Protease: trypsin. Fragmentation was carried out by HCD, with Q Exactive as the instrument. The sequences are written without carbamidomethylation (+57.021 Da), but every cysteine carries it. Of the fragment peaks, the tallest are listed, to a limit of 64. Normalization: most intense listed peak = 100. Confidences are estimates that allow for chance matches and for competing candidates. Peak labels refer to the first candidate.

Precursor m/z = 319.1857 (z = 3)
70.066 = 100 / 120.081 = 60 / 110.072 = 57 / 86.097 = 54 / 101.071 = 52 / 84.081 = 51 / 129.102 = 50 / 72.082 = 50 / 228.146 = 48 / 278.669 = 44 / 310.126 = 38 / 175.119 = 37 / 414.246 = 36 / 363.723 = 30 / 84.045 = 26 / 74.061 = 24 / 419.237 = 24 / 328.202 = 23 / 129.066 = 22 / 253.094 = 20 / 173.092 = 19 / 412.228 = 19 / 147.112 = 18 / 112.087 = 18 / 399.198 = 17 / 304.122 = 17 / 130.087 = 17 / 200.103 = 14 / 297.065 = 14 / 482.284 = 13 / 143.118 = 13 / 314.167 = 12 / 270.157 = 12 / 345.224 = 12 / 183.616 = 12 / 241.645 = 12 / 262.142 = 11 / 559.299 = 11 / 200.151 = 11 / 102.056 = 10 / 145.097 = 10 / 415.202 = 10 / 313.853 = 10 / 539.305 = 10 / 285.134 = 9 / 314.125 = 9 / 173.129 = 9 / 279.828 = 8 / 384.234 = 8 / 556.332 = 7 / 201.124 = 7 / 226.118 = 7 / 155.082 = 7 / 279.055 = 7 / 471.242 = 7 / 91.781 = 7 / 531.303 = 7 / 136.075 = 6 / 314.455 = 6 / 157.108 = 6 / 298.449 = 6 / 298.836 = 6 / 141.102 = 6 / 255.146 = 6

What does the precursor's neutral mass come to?
M = (m/z − 1.00728) × 3 = 954.535 Da.

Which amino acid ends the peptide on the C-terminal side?
Arginine, i.e. R.

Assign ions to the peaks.
70.066 -> P immonium, 101.071 -> a2, 72.082 -> V immonium, 278.669 -> y4++, 175.119 -> y1, 414.246 -> y7++, 363.723 -> y6++, 84.045 -> Q-NH3 immonium, 74.061 -> T immonium, 328.202 -> y5++, 129.066 -> b2, 112.087 -> R-NH3 immonium, 270.157 -> y4-NH3++, 539.305 -> y4-NH3, 556.332 -> y4, 157.108 -> y1-H2O

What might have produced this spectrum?
GATAVPQRR, 99%

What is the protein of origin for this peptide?
WW domain-binding protein 11 (Wbp11, Q923D5), residues 591 to 599.

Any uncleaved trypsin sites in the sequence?
Yes; the enzyme missed 1, after R8.

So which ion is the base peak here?
For m/z 70.066, the assignment is P immonium: the immonium ion of proline.